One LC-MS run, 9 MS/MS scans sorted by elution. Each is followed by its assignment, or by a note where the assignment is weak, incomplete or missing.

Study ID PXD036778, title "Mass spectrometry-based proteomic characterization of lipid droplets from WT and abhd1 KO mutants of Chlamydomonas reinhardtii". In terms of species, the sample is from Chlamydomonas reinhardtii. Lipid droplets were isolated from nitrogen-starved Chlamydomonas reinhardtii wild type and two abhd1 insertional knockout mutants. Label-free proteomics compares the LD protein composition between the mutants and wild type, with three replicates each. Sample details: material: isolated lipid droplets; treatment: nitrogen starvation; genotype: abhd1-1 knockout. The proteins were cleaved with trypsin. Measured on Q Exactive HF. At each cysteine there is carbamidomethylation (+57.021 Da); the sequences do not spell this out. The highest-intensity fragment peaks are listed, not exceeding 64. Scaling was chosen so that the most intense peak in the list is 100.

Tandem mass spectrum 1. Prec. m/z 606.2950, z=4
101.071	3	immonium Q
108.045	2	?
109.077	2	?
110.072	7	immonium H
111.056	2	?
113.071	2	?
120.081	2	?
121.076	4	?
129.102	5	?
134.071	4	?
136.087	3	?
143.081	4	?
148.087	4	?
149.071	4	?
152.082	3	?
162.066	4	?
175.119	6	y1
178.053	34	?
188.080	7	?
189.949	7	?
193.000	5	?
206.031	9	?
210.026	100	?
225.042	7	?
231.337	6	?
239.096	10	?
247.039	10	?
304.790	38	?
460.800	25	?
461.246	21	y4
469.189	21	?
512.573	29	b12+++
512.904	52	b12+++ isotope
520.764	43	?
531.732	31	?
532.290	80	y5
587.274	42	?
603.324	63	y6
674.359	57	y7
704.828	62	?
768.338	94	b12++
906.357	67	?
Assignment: EREQEGHRQEQQAAAAAAASQR
Confidence: fairly high, 90%

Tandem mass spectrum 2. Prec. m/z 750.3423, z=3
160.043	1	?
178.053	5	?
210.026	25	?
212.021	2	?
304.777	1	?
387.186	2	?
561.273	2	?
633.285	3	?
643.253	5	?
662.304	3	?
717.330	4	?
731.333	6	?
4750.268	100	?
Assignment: none found

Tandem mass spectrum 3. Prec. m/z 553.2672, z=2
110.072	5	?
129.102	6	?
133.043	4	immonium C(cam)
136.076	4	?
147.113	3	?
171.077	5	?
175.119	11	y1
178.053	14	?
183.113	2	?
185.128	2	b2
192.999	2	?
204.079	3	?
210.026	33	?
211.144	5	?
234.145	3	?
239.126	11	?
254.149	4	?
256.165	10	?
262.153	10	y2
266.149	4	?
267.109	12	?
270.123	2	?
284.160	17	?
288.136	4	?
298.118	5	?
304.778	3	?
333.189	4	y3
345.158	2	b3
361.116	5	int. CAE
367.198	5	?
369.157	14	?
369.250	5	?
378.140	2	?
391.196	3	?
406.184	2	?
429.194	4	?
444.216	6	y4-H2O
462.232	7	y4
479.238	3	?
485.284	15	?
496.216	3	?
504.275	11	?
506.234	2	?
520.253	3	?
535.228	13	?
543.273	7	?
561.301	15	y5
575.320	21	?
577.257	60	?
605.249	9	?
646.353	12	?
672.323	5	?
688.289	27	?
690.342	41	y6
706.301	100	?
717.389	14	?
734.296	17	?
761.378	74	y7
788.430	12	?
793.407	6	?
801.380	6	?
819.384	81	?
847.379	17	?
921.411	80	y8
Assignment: ALCAEVEASR
Confidence: high, 99%

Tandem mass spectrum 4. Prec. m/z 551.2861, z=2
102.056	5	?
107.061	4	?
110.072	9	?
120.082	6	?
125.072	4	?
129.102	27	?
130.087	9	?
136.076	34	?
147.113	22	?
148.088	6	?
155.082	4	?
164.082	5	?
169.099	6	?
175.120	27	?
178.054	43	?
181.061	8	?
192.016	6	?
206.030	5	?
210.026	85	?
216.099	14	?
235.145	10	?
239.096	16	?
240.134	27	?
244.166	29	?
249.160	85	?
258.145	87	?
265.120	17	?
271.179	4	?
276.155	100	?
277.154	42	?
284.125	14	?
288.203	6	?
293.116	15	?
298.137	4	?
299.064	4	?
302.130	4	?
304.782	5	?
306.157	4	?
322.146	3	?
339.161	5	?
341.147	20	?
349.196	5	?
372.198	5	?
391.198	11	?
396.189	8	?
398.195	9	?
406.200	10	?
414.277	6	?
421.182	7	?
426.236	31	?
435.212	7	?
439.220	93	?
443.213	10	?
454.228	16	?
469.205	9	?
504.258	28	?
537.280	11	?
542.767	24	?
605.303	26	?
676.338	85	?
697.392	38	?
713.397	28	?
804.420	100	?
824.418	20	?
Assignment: no confident match

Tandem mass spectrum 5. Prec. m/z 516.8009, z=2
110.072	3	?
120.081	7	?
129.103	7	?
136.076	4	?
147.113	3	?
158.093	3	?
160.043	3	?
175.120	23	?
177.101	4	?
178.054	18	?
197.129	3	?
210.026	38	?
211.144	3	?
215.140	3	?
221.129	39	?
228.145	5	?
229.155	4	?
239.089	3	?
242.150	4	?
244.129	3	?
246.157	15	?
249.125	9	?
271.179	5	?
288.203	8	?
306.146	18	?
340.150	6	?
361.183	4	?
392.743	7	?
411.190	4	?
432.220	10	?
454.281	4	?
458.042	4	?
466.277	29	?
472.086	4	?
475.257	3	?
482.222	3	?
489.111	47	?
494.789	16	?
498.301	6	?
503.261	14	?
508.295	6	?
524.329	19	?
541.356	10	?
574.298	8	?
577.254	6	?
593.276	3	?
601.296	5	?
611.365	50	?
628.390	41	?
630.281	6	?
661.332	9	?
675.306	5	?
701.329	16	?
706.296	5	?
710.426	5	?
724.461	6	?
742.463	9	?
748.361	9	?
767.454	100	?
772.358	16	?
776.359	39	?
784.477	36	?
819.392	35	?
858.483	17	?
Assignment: unassigned
A peptide near this m/z would explain some peaks: AAVADATGAASSAAADAR/3 at m/z 516.25, with 175.120 = y1; 242.150 = b3; 246.157 = y2; 361.183 = y3; 432.220 = y4; 503.261 = y5; 574.298 = y6; 748.361 = y8; 819.392 = y9

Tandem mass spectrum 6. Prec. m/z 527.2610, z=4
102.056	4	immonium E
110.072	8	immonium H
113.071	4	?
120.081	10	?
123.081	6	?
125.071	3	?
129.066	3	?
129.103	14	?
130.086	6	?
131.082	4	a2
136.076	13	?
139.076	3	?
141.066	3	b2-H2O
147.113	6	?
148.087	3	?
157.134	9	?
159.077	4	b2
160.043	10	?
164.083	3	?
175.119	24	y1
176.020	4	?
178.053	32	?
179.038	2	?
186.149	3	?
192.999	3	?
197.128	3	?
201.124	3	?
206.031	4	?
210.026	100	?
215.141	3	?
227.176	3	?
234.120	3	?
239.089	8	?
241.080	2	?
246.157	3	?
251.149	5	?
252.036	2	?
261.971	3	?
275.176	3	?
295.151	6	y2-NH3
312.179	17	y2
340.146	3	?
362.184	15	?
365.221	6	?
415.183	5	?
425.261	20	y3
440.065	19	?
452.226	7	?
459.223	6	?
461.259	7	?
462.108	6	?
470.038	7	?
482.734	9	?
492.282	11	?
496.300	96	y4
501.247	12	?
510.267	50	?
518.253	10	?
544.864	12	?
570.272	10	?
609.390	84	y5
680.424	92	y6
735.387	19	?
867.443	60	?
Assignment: ASGSAHDDKEAEEVALALHR
Confidence: fairly high, 90%

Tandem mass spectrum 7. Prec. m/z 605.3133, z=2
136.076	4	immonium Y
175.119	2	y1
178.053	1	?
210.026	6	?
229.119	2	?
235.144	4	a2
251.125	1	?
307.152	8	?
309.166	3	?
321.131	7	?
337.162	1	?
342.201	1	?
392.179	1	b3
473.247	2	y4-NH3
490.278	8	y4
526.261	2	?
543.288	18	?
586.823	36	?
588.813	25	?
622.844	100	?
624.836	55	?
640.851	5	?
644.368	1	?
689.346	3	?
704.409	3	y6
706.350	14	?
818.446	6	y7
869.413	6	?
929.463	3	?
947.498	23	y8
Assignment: YVENTLPAFR
Confidence: medium, 75%
Next best: anything else (very low, 25%)

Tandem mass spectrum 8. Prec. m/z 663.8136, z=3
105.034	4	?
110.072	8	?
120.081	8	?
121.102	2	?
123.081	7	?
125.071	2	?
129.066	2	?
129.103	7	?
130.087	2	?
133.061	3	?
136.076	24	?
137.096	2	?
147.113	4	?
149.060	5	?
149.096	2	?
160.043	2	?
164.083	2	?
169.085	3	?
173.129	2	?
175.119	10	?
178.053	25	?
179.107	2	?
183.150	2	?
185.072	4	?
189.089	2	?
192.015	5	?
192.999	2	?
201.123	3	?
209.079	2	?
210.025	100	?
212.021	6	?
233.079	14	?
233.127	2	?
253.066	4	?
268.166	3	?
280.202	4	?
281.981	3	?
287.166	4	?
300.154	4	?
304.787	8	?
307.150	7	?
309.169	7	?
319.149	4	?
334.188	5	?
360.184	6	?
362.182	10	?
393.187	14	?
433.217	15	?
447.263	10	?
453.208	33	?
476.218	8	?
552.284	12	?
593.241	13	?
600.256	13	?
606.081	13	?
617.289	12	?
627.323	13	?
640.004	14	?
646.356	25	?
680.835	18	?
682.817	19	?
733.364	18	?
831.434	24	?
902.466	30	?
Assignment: none found

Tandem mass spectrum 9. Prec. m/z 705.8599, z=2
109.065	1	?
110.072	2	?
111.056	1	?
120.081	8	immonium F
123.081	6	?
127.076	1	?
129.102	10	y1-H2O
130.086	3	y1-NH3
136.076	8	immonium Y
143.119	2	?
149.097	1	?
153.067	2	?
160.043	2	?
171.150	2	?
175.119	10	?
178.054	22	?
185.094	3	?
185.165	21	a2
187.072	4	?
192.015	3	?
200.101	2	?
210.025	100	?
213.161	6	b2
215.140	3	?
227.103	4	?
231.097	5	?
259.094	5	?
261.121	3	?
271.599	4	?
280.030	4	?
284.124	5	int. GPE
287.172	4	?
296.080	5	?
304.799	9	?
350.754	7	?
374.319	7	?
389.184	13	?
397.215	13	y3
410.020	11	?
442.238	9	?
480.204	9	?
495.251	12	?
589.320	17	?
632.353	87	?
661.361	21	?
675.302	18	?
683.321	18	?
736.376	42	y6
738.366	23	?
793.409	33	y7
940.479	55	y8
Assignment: VIEEFGPELSYK
Confidence: medium, 70%
Next best: anything else (very low, 30%)